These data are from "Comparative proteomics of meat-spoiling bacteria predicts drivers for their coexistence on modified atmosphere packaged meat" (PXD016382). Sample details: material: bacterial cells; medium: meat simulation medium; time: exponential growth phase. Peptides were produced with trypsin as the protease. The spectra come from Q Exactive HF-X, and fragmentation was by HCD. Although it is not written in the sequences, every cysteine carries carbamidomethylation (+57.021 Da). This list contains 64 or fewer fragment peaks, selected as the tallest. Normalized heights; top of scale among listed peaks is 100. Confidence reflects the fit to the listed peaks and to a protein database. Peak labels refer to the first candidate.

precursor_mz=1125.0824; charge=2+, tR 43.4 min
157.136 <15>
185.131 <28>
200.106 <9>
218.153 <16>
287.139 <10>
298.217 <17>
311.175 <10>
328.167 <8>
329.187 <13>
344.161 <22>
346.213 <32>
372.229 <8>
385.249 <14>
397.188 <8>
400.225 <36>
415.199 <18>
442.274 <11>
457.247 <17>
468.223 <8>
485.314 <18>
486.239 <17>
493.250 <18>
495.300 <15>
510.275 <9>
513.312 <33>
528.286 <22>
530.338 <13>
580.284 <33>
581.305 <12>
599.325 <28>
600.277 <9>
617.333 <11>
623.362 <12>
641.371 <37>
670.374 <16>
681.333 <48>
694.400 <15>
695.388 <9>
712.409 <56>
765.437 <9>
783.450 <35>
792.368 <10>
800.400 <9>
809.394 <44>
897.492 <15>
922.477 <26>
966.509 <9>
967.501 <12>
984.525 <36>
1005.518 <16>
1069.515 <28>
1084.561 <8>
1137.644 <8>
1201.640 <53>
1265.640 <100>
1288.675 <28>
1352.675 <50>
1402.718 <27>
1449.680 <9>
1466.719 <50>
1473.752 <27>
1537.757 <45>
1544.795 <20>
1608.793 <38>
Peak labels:
157.136 → a2
185.131 → b2
200.106 → int(AQ)
218.153 → y2
298.217 → b3
328.167 → int(GAQA)
329.187 → y4-NH3
344.161 → int(SGAQ)
346.213 → y4
385.249 → b4
442.274 → b5
485.314 → a6
493.250 → y5
495.300 → b6-H2O
513.312 → b6
580.284 → y6
617.333 → y7-CH4SO
623.362 → b7-H2O
641.371 → b7
681.333 → y7
694.400 → b8-H2O
695.388 → b8-NH3
712.409 → b8
765.437 → b9-H2O
783.450 → b9
792.368 → y8-NH3
809.394 → y8
897.492 → b10
922.477 → y9
966.509 → b11-H2O
967.501 → b11-NH3
984.525 → b11
1005.518 → y10-CH4SO
1069.515 → y10
1201.640 → y12-CH4SO
1265.640 → y12
1288.675 → y13-CH4SO
1352.675 → y13
1402.718 → y14-CH4SO
1449.680 → y14-NH3
1466.719 → y14
1473.752 → y15-CH4SO
1537.757 → y15
1544.795 → y16-CH4SO
1608.793 → y16
Sequence: AILSGAQAANSPVM[Oxidation]IQTSM[Oxidation]GAAK
Assignment confidence: high
Modifications: oxidation on M14 and oxidation on M19
Monoisotopic mass: 2248.1192 Da
Error: +13.8 ppm
Intensity explained: 82%
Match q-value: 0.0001
Precursor neutral mass: 2248.150 Da